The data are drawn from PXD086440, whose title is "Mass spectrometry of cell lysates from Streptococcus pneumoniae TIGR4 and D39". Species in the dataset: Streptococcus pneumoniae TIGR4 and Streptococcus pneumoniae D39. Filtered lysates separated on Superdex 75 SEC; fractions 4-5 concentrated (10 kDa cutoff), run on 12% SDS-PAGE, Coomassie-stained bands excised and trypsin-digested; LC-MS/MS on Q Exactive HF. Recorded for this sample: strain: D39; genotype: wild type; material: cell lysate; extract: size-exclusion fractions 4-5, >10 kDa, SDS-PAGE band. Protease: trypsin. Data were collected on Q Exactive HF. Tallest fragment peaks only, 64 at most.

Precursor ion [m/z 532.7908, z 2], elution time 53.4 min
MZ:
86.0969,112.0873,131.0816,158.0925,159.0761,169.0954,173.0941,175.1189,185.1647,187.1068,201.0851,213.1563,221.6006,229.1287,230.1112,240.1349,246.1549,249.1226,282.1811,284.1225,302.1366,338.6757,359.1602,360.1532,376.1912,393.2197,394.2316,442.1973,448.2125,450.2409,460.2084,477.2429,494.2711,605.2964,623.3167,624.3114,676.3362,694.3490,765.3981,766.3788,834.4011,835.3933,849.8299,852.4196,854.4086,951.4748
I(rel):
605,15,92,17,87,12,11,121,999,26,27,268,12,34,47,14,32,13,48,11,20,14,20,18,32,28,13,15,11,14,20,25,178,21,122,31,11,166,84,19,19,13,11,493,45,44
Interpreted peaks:
mz,ion
175.1189,y1 +R
246.1549,y2 +A
393.2197,y3 +F
494.2711,y4 +T
623.3167,y5 +E
694.3490,y6 +A
765.3981,y7 +A
852.4196,y8 +S
951.4748,y9 +V
213.1563,b2 +LV
158.0925,y1-NH3
229.1287,y2-NH3
376.1912,y3-NH3
477.2429,y4-NH3
605.2964,y5-H2O
676.3362,y6-H2O
338.6757,y6-H2O 2+
834.4011,y8-H2O
835.3933,y8-NH3
282.1811,b3-H2O
185.1647,a2
131.0816,internal-SA-CO
159.0761,internal-SA
169.0954,internal-VS-H2O
187.1068,internal-VS
201.0851,internal-AE
230.1112,internal-SAA
249.1226,internal-TF
86.0969,L/I immonium
112.0873,R-NH3 immonium
First choice: LVSAAETFAR (confidence 99%)
Modified residues: none
Elemental formula: C47H77N13O15
Monoisotopic mass: 1063.5662 Da
Error: +0.8 ppm
Intensity explained: 93%
Bond coverage: 9 of 9
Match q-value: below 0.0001
Measured neutral mass: 1063.567 Da
Order taken from the database: none